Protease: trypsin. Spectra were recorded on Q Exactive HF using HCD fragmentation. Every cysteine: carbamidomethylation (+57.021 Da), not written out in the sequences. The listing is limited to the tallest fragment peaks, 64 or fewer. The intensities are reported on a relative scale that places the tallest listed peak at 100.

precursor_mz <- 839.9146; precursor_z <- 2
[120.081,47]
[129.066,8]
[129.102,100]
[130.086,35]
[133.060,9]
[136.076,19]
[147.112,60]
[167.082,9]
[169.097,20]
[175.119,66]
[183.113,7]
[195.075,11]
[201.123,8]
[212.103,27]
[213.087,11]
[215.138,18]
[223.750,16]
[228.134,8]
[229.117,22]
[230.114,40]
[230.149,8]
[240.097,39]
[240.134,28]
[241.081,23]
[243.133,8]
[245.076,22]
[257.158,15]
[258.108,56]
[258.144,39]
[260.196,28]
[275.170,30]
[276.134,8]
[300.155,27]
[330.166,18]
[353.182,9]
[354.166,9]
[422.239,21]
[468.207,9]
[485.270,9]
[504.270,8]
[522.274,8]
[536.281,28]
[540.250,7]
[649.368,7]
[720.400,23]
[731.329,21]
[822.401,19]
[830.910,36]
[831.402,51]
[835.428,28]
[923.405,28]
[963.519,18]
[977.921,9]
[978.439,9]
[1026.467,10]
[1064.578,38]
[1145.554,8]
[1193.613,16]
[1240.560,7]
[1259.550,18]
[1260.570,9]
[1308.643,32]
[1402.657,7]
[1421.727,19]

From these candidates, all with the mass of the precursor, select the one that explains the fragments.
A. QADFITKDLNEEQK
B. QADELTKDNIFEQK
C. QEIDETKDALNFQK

Answer: C
How many b and y ions does each candidate match? 2 for A, 2 for B and 13 for C.

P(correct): 0.99
Assignments: 120.081: imm. F; 129.102: y1-H2O; 130.086: y1-NH3; 147.112: y1; 201.123: ID-CO internal; 215.138: EI-CO internal; 228.134: LN internal; 229.117: ID internal; 230.114: a2; 230.149: TK internal; 240.097: b2-H2O; 241.081: b2-NH3; 243.133: EI internal; 245.076: DE internal; 257.158: y2-H2O; 258.108: b2; 258.144: y2-NH3; 275.170: y2; 276.134: FQ internal; 300.155: DAL internal; 353.182: b3-H2O; 354.166: b3-NH3; 422.239: y3; 468.207: b4-H2O; 536.281: y4; 649.368: y5; 720.400: y6; 830.910: precursor-H2O++; 831.402: precursor-NH3++; 835.428: y7; 963.519: y8; 1064.578: y9; 1193.613: y10; 1240.560: b11-NH3; 1308.643: y11; 1421.727: y12